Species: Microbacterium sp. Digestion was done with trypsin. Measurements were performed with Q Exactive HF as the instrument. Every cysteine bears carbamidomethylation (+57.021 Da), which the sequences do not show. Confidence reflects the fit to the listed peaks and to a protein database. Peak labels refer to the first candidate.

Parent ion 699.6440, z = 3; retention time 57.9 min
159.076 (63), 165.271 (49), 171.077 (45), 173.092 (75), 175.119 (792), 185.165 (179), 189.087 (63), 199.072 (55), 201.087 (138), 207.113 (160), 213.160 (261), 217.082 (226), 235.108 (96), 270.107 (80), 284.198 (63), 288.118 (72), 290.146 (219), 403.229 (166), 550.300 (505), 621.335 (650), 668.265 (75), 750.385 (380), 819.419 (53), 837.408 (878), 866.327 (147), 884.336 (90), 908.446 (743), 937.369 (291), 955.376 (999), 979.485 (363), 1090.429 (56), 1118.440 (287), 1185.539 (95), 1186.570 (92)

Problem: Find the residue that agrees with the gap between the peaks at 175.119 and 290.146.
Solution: The gap comes to 115.027. The residue that fits is aspartate (D), residue mass 115.027.

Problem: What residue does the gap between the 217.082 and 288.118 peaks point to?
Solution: The spacing comes out at 71.036. That corresponds to alanine (A), residue mass 71.037.

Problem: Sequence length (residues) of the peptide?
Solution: Peptide length = 20 residues.

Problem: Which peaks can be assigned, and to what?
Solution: [(175.119, "y1 +R"), (290.146, "y2 +D"), (403.229, "y3 +L"), (550.300, "y4 +F"), (621.335, "y5 +A"), (750.385, "y6 +E"), (837.408, "y7 +S"), (908.446, "y8 +A"), (979.485, "y9 +A"), (217.082, "b2 +ES"), (288.118, "b3 +A"), (668.265, "b7"), (884.336, "b9 +TD"), (955.376, "b10 +A"), (1118.440, "b11 +Y"), (199.072, "b2-H2O"), (270.107, "b3-H2O"), (866.327, "b9-H2O"), (937.369, "b10-H2O"), (189.087, "a2"), (159.076, "SA internal"), (173.092, "EA-CO internal"), (201.087, "EA internal"), (207.113, "AY-CO internal"), (235.108, "AY internal")]

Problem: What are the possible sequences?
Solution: ESAGHGETDAYAASEAFLDR (99%)

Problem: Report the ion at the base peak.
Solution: At m/z 955.376: b10, corresponding to the first 10 residues (ESAGHGETDA), charge 1+.

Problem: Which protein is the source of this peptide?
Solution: Sugar isomerase (PWF71_00590, A0AAJ5VBH7, Microbacterium maritypicum), residues 61 to 80; it is shared, with other genes numbering 2.